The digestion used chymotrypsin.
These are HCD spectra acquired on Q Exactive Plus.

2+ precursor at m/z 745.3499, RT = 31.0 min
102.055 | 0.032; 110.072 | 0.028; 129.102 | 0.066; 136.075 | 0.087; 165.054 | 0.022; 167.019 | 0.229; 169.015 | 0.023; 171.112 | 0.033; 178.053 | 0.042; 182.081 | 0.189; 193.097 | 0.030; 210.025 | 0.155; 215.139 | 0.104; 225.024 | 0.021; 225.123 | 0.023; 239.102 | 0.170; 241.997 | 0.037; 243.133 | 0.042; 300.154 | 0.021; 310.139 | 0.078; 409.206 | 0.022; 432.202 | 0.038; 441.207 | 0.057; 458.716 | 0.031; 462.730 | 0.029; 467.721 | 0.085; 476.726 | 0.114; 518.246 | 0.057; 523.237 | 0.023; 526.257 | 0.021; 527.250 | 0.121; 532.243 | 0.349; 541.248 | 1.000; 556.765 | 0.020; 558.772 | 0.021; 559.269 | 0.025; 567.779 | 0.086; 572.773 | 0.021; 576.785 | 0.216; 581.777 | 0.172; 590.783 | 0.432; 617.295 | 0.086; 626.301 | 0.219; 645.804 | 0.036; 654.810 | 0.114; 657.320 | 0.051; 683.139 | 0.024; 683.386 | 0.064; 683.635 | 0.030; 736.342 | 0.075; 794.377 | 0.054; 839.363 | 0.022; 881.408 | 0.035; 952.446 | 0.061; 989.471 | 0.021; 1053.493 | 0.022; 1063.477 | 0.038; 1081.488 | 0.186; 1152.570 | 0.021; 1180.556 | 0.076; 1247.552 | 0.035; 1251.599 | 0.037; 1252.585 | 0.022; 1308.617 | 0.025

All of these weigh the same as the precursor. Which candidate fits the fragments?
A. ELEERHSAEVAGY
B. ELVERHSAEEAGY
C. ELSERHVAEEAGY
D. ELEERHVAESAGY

Option: A; peptide: ELEERHSAEVAGY.

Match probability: 0.99
Assigned peaks:
102.055: a1+
110.072: H immonium
136.075: Y immonium
171.112: VA internal
182.081: y1+
215.139: a2+
225.123: b2-H2O+
239.102: y2+
243.133: b2+
300.154: AEV internal
310.139: y3+
409.206: y4+
432.202: b7-H2O++
441.207: b7++
467.721: b8-H2O++
476.726: b8++
532.243: b9-H2O++
541.248: b9++
581.777: b10-H2O++
590.783: b10++
617.295: b11-H2O++
626.301: b11++
645.804: b12-H2O++
654.810: b12++
657.320: b5+
736.342: parent-H2O++
794.377: b6+
881.408: b7+
952.446: b8+
989.471: y9+
1053.493: a9+
1063.477: b9-H2O+
1081.488: b9+
1180.556: b10+
1247.552: y11+
1251.599: b11+
1308.617: b12+